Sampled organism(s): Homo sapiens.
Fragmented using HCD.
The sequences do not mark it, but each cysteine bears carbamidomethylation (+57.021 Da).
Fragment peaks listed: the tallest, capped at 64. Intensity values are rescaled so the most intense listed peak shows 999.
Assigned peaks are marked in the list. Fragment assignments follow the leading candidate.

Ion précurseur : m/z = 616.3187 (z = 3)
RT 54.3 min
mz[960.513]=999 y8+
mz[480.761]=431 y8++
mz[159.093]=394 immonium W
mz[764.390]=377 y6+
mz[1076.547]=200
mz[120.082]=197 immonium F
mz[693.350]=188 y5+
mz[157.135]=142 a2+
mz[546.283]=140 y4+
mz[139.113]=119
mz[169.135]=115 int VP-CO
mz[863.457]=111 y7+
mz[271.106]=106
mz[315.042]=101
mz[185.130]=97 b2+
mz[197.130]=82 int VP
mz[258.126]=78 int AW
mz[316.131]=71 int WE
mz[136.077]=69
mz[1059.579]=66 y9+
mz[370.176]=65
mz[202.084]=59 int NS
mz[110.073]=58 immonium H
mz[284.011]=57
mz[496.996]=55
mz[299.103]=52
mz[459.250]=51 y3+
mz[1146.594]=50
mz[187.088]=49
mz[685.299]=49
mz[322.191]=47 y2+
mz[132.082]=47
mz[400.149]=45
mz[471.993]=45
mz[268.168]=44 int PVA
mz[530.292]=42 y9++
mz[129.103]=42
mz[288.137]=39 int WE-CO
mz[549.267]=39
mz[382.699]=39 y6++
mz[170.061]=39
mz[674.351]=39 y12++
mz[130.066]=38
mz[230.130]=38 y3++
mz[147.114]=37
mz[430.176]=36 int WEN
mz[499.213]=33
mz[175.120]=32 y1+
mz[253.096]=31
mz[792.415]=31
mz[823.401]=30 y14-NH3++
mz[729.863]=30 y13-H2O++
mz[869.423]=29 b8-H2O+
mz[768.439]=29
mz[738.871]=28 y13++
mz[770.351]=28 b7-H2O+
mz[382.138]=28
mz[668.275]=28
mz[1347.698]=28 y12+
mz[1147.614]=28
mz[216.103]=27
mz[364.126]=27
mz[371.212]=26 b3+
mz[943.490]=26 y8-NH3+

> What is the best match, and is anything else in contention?
* IAWENSSVPVAFSHFR, very high, 99%